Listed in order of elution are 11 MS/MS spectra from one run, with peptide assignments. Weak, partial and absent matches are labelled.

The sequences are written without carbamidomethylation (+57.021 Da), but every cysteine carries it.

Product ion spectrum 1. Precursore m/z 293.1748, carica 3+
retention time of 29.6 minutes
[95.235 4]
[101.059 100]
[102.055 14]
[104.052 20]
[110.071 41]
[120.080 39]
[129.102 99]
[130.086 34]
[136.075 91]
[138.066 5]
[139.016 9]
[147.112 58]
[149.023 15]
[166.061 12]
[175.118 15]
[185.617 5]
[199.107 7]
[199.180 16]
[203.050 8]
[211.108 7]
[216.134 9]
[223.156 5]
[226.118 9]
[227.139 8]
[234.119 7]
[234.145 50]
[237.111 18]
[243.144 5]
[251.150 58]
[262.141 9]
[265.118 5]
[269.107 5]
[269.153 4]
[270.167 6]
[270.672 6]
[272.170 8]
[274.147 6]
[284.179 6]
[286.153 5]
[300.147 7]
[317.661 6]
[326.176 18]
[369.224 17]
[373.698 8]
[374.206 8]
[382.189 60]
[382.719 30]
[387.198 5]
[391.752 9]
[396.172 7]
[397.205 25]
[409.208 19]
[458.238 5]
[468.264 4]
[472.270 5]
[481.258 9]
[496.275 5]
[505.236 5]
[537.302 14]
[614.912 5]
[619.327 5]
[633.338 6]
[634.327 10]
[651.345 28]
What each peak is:
120.080	imm. F
129.102	y1-H2O
130.086	y1-NH3
147.112	y1
199.180	a2
262.141	y2
269.153	y4^2+
317.661	y5-NH3^2+
326.176	y5^2+
374.206	y6-NH3^2+
382.719	y6^2+
409.208	y3
505.236	int. NKFD
537.302	y4
633.338	y5-H2O
651.345	y5
Call: LLNKFDK (confidence 0.99)
Likely interfering peptide: IHMVYSK, 3+, precursor 293.16. Ions: y2 234.145, b2 251.150, b3 382.189, y3 397.205, b4 481.258, y4 496.275

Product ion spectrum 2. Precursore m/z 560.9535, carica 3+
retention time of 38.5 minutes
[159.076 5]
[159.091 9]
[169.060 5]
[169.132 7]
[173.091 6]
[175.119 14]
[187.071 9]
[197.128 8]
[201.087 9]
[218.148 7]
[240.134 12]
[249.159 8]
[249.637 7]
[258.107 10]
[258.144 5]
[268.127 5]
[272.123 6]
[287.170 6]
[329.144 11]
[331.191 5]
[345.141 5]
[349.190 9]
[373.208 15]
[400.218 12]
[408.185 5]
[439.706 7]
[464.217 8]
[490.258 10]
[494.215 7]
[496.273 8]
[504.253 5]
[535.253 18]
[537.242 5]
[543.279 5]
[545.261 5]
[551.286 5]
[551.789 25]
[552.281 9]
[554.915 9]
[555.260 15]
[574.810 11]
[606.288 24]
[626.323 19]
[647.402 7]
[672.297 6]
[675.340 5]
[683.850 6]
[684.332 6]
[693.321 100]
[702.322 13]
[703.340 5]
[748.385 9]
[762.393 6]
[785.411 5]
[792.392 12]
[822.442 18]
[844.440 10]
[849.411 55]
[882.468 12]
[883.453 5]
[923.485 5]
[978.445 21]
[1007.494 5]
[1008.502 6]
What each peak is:
159.076	b2
175.119	y1
249.637	y4^2+
626.323	y6
675.340	y13-NH3^2+
683.850	y13^2+
822.442	y8
923.485	y9
Call: GTGVEEGKTPVAGPPER (confidence 0.90)

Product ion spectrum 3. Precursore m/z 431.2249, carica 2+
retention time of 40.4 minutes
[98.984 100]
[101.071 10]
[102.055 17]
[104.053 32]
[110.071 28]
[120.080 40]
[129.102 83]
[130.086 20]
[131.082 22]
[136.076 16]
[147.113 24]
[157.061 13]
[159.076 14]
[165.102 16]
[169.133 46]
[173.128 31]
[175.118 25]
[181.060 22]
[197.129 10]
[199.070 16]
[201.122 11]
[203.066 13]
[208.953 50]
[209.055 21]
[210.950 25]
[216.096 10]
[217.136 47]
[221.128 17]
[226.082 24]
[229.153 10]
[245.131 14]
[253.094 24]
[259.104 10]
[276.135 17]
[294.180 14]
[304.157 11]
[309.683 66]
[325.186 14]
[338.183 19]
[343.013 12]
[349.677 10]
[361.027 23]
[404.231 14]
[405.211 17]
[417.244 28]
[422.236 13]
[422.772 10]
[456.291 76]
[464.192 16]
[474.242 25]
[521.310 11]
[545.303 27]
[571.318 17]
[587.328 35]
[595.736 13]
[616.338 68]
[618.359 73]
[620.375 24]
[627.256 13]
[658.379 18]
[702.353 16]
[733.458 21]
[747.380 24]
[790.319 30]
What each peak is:
101.071	imm. Q
102.055	a1
120.080	imm. F
129.102	y1-H2O
130.086	y1-NH3
147.113	y1
216.096	a2
226.082	b2-H2O
294.180	y2
309.683	y5^2+
325.186	int. PVQ
404.231	y3-H2O
405.211	y3-NH3
422.236	y3
521.310	y4
618.359	y5
Call: ENPVQFK (confidence 0.99)
Likely interfering peptide: IMAQIER, 2+, precursor 430.74. Ions: y1 175.118, b2 245.131, y3 417.244, y4 545.303, y5 616.338, y6 747.380

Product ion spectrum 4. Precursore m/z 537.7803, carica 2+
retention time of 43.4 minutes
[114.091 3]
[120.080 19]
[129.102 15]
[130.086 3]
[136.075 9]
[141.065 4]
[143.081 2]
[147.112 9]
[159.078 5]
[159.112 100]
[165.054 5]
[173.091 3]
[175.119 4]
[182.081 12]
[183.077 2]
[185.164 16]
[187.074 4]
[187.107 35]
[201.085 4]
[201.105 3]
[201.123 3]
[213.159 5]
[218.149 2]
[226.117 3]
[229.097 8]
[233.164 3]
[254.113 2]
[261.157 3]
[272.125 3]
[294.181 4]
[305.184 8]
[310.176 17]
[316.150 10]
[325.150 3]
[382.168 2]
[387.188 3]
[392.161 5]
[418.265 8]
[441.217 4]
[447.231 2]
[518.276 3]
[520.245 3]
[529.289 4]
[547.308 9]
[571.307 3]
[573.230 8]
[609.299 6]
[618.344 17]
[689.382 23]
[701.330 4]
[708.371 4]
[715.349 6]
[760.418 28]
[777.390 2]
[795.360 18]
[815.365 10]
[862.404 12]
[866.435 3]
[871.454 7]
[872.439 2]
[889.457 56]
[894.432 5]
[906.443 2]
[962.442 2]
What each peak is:
129.102	y1-H2O
130.086	y1-NH3
147.112	y1
185.164	a2
213.159	b2
261.157	y2
447.231	y3
518.276	y4
862.404	y7
Call: LVSQEAWNK (confidence 0.90)

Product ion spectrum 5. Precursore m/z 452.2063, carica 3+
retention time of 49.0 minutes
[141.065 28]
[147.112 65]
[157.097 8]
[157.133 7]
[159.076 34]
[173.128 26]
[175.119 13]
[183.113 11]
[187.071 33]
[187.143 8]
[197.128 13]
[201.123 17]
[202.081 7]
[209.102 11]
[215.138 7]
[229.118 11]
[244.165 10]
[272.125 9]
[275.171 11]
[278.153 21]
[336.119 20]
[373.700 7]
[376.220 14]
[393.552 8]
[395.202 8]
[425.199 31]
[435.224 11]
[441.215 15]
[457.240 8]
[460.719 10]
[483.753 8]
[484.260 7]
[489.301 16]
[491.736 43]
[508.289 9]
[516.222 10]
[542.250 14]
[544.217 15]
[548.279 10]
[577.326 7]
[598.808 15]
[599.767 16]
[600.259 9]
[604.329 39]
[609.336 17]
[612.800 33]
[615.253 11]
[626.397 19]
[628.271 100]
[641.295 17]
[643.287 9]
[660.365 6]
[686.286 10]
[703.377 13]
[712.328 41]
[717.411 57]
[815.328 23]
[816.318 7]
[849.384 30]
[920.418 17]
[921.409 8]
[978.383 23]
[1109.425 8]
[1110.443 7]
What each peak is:
147.112	y1
157.097	b2
272.125	b3
278.153	y2
336.119	int. GDY
425.199	y7^2+
441.215	y3
460.719	y8^2+
542.250	y9^2+
599.767	y10^2+
628.271	y11^2+
641.295	y5
643.287	b6
712.328	y6
849.384	y7
920.418	y8
Call: VGDYAHAAEYMK (confidence 0.99)
Likely interfering peptide: GELDLTGAK, 2+, precursor 452.24. Ions: b2 187.071, y3 275.171, y4 376.220, y5 489.301, y6 604.329, y7 717.411

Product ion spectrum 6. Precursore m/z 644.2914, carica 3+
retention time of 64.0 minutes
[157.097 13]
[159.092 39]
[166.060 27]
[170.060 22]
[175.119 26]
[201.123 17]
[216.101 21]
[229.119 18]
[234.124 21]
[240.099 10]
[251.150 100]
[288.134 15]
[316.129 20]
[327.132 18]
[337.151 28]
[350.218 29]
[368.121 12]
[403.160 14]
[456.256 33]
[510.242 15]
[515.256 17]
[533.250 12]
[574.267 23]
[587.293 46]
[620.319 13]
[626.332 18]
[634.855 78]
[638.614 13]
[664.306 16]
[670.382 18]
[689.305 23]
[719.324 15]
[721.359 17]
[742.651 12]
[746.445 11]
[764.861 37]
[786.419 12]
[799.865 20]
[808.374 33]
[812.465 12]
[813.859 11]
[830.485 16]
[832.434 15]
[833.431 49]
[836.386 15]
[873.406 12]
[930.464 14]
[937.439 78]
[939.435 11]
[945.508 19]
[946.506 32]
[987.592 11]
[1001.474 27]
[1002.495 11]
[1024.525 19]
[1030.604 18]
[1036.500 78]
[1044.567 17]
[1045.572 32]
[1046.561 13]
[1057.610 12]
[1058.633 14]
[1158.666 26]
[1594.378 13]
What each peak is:
159.092	imm. W
175.119	y1
288.134	a2
316.129	b2
403.160	b3
510.242	y13^3+
574.267	y4
638.614	precursor-NH3^3+
664.306	y11-NH3^2+
689.305	y5
764.861	y13^2+
799.865	y14-NH3^2+
808.374	y14^2+
1001.474	y8
Call: WESPSQNTAQLDHFDR (confidence 0.90)

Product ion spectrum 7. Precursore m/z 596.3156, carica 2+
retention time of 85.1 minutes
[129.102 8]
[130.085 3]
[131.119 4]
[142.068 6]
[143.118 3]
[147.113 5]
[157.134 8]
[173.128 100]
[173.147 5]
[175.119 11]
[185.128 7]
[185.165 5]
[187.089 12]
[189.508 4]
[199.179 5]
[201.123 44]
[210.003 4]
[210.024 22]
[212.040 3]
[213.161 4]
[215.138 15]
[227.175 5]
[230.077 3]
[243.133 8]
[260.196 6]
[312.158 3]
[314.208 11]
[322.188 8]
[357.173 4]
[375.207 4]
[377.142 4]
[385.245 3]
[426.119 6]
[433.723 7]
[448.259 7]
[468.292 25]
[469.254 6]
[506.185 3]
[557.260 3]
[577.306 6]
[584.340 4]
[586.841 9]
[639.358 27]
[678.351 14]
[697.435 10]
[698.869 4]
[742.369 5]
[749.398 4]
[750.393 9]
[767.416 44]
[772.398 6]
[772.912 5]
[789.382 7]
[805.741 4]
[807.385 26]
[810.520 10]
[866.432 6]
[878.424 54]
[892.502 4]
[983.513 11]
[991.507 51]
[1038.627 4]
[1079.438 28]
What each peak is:
129.102	y1-H2O
130.085	y1-NH3
147.113	y1
157.134	int. LA-CO
173.128	a2
185.128	int. LA
199.179	int. IL-CO
201.123	b2
227.175	int. IL
260.196	y2
314.208	b3
385.245	b4
448.259	y4
577.306	y5
678.351	y6
789.382	y7-H2O
807.385	y7
878.424	y8
991.507	y9
Call: SILAETEGMLK (confidence 0.99)
Likely interfering peptide: IEDNFEDIITKPPVR, 3+, precursor 595.98. Ions: y1 175.119, b2 243.133, y4 468.292, y6 697.435, y7 810.520, y9 1038.627

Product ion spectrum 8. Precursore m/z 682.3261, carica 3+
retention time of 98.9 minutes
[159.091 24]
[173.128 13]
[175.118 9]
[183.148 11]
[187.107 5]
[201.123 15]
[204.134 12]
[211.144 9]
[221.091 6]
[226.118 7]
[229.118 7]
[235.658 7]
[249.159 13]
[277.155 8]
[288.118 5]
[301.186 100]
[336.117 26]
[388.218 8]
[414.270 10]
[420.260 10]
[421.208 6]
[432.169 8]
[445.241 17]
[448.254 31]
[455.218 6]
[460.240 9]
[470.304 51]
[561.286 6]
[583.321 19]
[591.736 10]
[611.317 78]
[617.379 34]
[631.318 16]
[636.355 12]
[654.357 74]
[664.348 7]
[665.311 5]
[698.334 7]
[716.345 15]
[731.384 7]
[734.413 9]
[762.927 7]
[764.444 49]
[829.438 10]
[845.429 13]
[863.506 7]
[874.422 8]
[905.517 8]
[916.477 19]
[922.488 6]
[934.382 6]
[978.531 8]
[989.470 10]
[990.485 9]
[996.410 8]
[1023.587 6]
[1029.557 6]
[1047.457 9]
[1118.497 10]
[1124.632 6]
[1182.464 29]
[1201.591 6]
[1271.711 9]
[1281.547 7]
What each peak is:
175.118	y1
235.658	y4^2+
288.118	int. SEA
470.304	y4
591.736	b11^2+
617.379	y5
764.444	y6
863.506	y7
978.531	y8
996.410	b9
1182.464	b11
1281.547	b12
Call: FSFHSSSSEADVFFPVVR (confidence 0.90)
Likely interfering peptide: YGDLANWMIPGK, 2+, precursor 682.83. Ions: y2 204.134, b2 221.091, y3 301.186, b3 336.117, y4 414.270, y6 731.384, y7 845.429, y9 1029.557

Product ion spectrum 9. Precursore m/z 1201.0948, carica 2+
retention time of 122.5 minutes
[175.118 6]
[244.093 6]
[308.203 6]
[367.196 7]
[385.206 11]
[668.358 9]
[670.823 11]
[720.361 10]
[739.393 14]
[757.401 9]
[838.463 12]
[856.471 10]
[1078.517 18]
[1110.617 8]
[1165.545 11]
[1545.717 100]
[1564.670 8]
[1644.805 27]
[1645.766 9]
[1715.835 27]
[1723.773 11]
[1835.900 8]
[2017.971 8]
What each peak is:
175.118	y1
367.196	b4-H2O
385.206	b4
668.358	b7-H2O
739.393	b8-H2O
757.401	b8
838.463	b9-H2O
856.471	b9
1545.717	y13
1644.805	y14
1715.835	y15
Call: TPSVTSLAVPTTVEELEDEVER (confidence 0.60)

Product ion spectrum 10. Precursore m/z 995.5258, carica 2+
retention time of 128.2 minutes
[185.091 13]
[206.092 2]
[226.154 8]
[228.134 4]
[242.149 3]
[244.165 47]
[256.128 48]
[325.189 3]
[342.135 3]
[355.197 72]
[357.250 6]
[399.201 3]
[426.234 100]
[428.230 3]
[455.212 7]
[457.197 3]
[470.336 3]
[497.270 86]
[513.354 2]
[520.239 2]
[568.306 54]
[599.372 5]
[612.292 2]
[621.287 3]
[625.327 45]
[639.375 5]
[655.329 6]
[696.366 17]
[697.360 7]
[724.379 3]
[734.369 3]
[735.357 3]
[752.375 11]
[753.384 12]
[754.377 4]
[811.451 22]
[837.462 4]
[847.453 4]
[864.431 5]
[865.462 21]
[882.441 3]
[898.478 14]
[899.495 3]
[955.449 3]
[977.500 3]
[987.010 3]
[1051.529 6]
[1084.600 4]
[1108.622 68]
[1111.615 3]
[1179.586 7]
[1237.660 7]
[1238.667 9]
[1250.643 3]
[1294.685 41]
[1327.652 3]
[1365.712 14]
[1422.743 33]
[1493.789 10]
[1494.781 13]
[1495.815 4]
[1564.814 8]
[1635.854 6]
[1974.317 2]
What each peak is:
185.091	b2
226.154	y2-H2O
228.134	a3
242.149	int. AAV
244.165	y2
256.128	b3
355.197	b4
357.250	y3
426.234	b5
455.212	int. PDEL
470.336	y4
497.270	b6
568.306	b7
599.372	y5
625.327	b8
696.366	b9
753.384	b10
811.451	y7
864.431	b11-H2O
882.441	b11
898.478	y8
987.010	precursor-NH3^2+
1108.622	y10
1179.586	b14
1237.660	y11
1238.667	y11 isotope
1294.685	y12
1365.712	y13
1422.743	y14
1493.789	y15
1494.781	y15 isotope
1564.814	y16
1635.854	y17
Call: [Acetyl]-AAAVAAAGAGEPLSPDELLPK (confidence 0.99)

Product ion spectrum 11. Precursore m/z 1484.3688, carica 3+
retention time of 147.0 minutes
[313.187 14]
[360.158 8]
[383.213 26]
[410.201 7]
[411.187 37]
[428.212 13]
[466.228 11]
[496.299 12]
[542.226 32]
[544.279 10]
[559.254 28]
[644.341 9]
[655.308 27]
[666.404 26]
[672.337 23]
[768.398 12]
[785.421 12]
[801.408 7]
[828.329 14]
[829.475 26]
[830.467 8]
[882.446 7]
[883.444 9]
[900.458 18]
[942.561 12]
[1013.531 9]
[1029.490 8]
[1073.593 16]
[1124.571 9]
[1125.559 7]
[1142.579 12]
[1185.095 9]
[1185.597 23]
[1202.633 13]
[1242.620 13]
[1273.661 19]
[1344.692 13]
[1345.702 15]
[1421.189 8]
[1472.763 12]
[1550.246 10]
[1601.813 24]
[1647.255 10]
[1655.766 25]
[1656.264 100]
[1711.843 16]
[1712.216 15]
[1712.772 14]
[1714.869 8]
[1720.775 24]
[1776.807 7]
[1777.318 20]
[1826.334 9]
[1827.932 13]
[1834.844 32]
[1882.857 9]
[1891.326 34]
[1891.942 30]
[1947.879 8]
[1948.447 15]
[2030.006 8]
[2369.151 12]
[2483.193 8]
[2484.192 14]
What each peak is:
360.158	int. LDM
383.213	y3
411.187	b4
496.299	y4
542.226	b5
655.308	b6
666.404	y6
768.398	b7
801.408	y14^2+
829.475	y7
942.561	y8
1073.593	y9
1125.559	b10
1185.095	y21^2+
1185.597	y10-NH3
1202.633	y10
1273.661	y11
1344.692	y12
1345.702	y12 isotope
1472.763	y13
1601.813	y14
1714.869	y15
2030.006	y18
2369.151	y21
2483.193	y22
2484.192	y22 isotope
Call: [Gln->pyro-Glu]-QALDMILDLEP[Oxidation]DEELEDNPNQSDLIEQAAEMLYGLIHAR (confidence 0.75); else [Gln->pyro-Glu]-QALDM[Oxidation]ILDLEPDEELEDNPNQSDLIEQAAEMLYGLIHAR (confidence 0.25)

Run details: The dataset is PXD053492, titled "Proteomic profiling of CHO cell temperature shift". The sample was taken from Cricetulus griseus. The sample: strain: CHO-K1 (monoclonal antibody producing); material: cells; medium: SFM-II; treatment: temperature shift to 31 °C. For digestion, trypsin was used. Instrument = Orbitrap Eclipse; fragmentation = HCD.